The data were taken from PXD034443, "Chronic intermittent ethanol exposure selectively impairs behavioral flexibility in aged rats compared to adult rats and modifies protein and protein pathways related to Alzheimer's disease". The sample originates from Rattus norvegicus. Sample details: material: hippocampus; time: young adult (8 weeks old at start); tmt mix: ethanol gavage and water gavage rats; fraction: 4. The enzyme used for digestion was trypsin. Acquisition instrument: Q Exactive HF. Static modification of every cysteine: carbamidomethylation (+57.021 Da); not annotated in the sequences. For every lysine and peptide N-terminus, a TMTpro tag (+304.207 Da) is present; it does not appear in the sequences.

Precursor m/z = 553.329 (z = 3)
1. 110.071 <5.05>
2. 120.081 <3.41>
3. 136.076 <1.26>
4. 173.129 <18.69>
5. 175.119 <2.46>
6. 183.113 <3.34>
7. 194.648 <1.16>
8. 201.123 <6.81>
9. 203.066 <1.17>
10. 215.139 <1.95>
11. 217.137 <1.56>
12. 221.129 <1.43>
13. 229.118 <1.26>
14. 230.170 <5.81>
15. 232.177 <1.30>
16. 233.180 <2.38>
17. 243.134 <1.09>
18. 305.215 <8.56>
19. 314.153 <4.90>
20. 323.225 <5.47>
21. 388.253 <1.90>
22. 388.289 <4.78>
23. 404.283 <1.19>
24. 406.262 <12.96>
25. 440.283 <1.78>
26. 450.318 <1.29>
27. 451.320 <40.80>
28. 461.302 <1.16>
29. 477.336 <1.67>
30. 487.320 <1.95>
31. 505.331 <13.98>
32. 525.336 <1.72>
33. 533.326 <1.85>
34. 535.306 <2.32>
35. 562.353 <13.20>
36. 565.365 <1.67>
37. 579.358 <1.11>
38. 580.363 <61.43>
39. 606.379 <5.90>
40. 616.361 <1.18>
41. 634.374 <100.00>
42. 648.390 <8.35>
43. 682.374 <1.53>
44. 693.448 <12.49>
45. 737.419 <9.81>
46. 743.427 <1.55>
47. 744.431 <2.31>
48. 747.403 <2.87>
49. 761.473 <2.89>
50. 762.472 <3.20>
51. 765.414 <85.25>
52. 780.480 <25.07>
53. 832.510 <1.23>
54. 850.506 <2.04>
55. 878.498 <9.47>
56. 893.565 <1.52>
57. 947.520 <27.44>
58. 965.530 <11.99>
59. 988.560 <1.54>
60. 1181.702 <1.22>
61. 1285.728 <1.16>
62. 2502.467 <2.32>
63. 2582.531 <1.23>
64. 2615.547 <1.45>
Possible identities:
* TVEMISIEK, very high
Mods: only the fixed ones
Elemental formula: C61[13C]14H130N12[15N]4O22S
Monoisotopic mass: 1656.9617 Da
Intensity explained: 85%
Backbone bonds with an ion: 8 of 8
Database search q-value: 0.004
Protein: Calmodulin-regulated spectrin-associated protein 1 (Camsap1, D3Z8E6)
Protein's organism: Rattus norvegicus
Specificity: one end was not made by the enzyme
Explained peaks: [(451.320, "y1"), (580.363, "y2"), (693.448, "y3"), (780.480, "y4"), (893.565, "y5"), (406.262, "b1"), (505.331, "b2"), (634.374, "b3"), (765.414, "b4"), (878.498, "b5"), (965.530, "b6"), (562.353, "y2-H2O"), (762.472, "y4-H2O"), (487.320, "b2-H2O"), (616.361, "b3-H2O"), (747.403, "b4-H2O"), (947.520, "b6-H2O"), (477.336, "a2"), (606.379, "a3"), (737.419, "a4"), (850.506, "a5"), (173.129, "int. IS-CO"), (183.113, "int. IS-H2O"), (201.123, "int. IS"), (215.139, "int. IE-CO"), (229.118, "int. VE"), (243.134, "int. IE"), (305.215, "whole tag")]